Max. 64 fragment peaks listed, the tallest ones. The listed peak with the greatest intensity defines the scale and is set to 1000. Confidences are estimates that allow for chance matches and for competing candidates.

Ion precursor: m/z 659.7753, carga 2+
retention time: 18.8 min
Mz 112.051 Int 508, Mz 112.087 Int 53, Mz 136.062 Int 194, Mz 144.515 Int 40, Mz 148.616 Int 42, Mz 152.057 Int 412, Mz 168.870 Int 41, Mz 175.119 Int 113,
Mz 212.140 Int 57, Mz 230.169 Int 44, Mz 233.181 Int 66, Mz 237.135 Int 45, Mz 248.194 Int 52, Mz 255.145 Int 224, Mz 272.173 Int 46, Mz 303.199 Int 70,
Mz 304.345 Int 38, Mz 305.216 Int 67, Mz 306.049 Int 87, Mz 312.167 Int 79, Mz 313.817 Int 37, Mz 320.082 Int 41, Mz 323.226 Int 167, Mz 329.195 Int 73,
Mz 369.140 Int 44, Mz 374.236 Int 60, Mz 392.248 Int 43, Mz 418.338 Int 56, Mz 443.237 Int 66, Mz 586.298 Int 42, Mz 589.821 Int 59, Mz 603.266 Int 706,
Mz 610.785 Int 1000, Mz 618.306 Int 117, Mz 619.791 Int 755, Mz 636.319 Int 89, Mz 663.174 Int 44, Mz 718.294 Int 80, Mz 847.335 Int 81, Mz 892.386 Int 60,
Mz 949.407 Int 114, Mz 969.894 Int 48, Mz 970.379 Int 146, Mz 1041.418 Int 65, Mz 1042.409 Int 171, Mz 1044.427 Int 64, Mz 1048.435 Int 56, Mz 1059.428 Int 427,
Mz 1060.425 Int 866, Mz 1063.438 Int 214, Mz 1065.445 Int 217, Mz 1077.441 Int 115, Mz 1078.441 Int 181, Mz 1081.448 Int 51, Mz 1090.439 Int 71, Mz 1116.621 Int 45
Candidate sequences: {"(+304.21)-S(+79.97)EDC(+57.02)GGGPR": "99%"}
Elemental formula: C42[13C]7H81N14[15N]2O22PS
Matched intensity: 33%
Cleavages seen: 7 of 8
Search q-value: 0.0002
Protein: Transcription factor 20 (TCF20, Q9UGU0)
Protein positions: 1792-1800
Order not shown by the fragments: none
Marked peaks: Imm-R-NH3 = 112.087, y_1 = 175.119, y_2-NH3 = 255.145, y_2 = 272.173, cleaved tag = 305.216, y_3-NH3 = 312.167, y_3 = 329.195, y_5 = 443.237, y_6 = 603.266, precursor-H3PO4++ = 610.785, b_3-H3PO4 = 618.306, y_7 = 718.294, y_8 = 847.335, b_6-H3PO4 = 892.386, b_7-H3PO4 = 949.407

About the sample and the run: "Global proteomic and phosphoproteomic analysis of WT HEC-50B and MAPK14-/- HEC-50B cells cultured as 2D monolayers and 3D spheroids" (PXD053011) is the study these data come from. Derived from Homo sapiens. Sample details: strain: HEC-50B; material: cells; time: 12 days culture; extract: phosphopeptides (Fe-NTA enrichment); mixed conditions: wild type and MAPK14 knockout, 2D monolayer and 3D spheroid; fraction: 1. Digestion protease: trypsin. Note that the data were acquired on Orbitrap Exploris 480 with HCD fragmentation.